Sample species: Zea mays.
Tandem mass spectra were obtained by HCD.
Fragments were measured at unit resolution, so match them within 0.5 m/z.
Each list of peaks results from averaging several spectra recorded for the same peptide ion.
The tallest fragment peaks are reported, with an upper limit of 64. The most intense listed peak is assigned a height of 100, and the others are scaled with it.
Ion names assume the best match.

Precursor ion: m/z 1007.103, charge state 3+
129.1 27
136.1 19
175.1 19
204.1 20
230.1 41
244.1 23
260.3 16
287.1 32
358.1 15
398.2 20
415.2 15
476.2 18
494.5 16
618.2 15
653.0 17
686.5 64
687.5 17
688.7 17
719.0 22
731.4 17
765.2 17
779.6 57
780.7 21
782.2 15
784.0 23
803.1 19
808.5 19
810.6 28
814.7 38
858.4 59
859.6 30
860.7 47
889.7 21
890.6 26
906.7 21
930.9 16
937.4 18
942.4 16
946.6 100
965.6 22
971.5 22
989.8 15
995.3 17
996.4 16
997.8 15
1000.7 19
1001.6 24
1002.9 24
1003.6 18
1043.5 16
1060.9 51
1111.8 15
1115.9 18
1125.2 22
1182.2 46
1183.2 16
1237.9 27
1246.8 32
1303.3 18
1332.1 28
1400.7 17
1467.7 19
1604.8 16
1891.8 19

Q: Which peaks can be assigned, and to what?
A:
y2+ +IK 260.3
y4+ +SE 476.2
y6+ +PL 686.5
y7+ +K 814.7
y9+ +ND 1043.5
y14+ 1604.8
y14++ 803.1
y15++ +D 860.7
y17+ +GD 1891.8
y17++ 946.6
y18++ +I 1002.9
y19++ +D 1060.9
y20++ +E 1125.2
y21++ +N 1182.2
y22++ +E 1246.8
y23++ +L 1303.3
y26+++ +GAG 930.9
b2+ +ND 230.1
b3+ +G 287.1
b4+ +A 358.1
b5+ +G 415.2
y1-H2O+ 129.1
y12-H2O+ 1400.7
y17-H2O++ 937.4
b5-NH3+ 398.2
y6+ isotope 687.5

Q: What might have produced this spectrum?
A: NDGAGLENEDIGDDGEDMENDKPLSEIK [very high]